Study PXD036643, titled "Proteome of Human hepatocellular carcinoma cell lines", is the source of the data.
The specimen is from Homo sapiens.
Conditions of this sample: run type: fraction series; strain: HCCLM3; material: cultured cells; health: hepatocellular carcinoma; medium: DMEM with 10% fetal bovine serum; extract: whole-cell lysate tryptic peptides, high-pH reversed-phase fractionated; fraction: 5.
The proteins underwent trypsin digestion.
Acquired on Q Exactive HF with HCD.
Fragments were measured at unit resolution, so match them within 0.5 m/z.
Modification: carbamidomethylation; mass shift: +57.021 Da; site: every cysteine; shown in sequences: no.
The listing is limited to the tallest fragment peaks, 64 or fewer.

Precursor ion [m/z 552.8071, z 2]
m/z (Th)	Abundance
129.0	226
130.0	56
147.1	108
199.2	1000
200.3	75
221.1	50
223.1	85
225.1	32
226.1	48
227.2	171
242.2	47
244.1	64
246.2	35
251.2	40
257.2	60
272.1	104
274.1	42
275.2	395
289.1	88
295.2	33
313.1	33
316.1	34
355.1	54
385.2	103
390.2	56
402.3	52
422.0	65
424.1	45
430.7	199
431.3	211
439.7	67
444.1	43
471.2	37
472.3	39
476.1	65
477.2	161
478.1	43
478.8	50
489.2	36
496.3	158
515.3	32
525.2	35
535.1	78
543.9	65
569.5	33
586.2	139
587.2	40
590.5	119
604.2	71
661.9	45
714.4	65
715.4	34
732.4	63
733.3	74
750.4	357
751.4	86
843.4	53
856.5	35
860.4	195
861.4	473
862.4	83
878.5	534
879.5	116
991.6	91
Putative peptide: LIQCLSDKK
Est. probability: 0.99
Next best: none
PTMs: only the fixed ones
Molecular formula: C47H85N13O15S
Calculated monoisotopic mass: 1103.6009 Da
Bonds covered: 8 of 8
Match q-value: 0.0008
Neutral mass: 1103.600 Da
Peptide ends: one end was not made by the enzyme
Residues the ladder does not order: none
Interpreted peaks: 199.2 (a(2)), 878.5 (y(7)), 861.4 (y(7)-NH3), 275.2 (y(2)), 750.4 (y(6)), 129.0 (y(1)-H2O), 430.7 (y(7)-H2O²⁺), 860.4 (y(7)-H2O), 227.2 (b(2)), 477.2 (y(4)), 496.3 (y(8)²⁺), 590.5 (y(5)), 879.5 (y(7) isotope), 147.1 (y(1)), 991.6 (y(8)), 751.4 (y(6) isotope), 862.4 (y(7)-NH3 isotope), 733.3 (y(6)-NH3), 439.7 (y(7)²⁺), 543.9 (parent-H2O²⁺), 732.4 (y(6)-H2O), 257.2 (y(2)-H2O), 390.2 (y(3)), 478.1 (y(4) isotope), 715.4 (b(6)), 515.3 (b(4))